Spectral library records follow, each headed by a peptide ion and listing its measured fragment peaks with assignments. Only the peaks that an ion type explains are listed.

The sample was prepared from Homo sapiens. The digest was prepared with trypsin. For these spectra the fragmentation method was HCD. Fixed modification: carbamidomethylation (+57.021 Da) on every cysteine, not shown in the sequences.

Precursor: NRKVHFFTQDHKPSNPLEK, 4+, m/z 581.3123
110.073 (rel. int. 408) immonium H | 120.082 (rel. int. 230) immonium F | 129.103 (rel. int. 671) y1-H2O+ | 147.114 (rel. int. 141) y1+ | 237.137 (rel. int. 126) VH internal | 258.147 (rel. int. 115) y2-H2O+ | 266.164 (rel. int. 115) HK internal | 276.158 (rel. int. 97) y2+ | 285.136 (rel. int. 121) HF internal | 299.138 (rel. int. 150) PSN internal
318.193 (rel. int. 306) b5++ | 391.728 (rel. int. 228) b6++ | 392.718 (rel. int. 132) y7++ | 465.264 (rel. int. 136) b7++ | 486.298 (rel. int. 162) y4+ | 513.609 (rel. int. 707) b12+++ | 525.296 (rel. int. 206) y9++ | 576.807 (rel. int. 197) p-H2O++++ | 612.980 (rel. int. 137) b15+++ | 635.380 (rel. int. 140) b5+
637.330 (rel. int. 397) b10++ | 705.860 (rel. int. 175) b11++ | 770.903 (rel. int. 146) y13++ | 784.426 (rel. int. 999) y7+ | 904.456 (rel. int. 140) y15-NH3++
Assignment confidence: confident

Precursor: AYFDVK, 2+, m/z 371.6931
120.082 (rel. int. 109) immonium F | 129.103 (rel. int. 180) y1-H2O+ | 130.087 (rel. int. 103) y1-NH3+ | 136.076 (rel. int. 999) immonium Y | 147.113 (rel. int. 279) y1+ | 207.114 (rel. int. 713) a2+ | 228.172 (rel. int. 63) y2-H2O+ | 229.156 (rel. int. 15) y2-NH3+ | 235.109 (rel. int. 101) b2+ | 246.182 (rel. int. 624) y2+
263.104 (rel. int. 174) FD internal | 283.146 (rel. int. 33) YF-CO internal | 311.140 (rel. int. 25) YF internal | 361.209 (rel. int. 98) y3+ | 426.166 (rel. int. 108) YFD internal | 508.279 (rel. int. 385) y4+ | 671.343 (rel. int. 126) y5+
Assignment confidence: confident

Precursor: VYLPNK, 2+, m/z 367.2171
129.103 (rel. int. 344) y1-H2O+ | 130.087 (rel. int. 142) y1-NH3+ | 136.076 (rel. int. 999) immonium Y | 147.113 (rel. int. 186) y1+ | 183.150 (rel. int. 98) LP-CO internal | 184.109 (rel. int. 24) PN-CO internal | 211.145 (rel. int. 114) LP internal | 212.104 (rel. int. 279) PN internal | 235.145 (rel. int. 804) a2+ | 243.148 (rel. int. 22) y2-H2O+
244.130 (rel. int. 74) y2-NH3+ | 261.157 (rel. int. 272) y2+ | 263.140 (rel. int. 223) b2+ | 340.198 (rel. int. 75) y3-H2O+ | 341.181 (rel. int. 115) y3-NH3+ | 358.210 (rel. int. 947) y3+ | 453.283 (rel. int. 136) y4-H2O+ | 471.294 (rel. int. 511) y4+ | 634.357 (rel. int. 165) y5+
Assignment confidence: fairly confident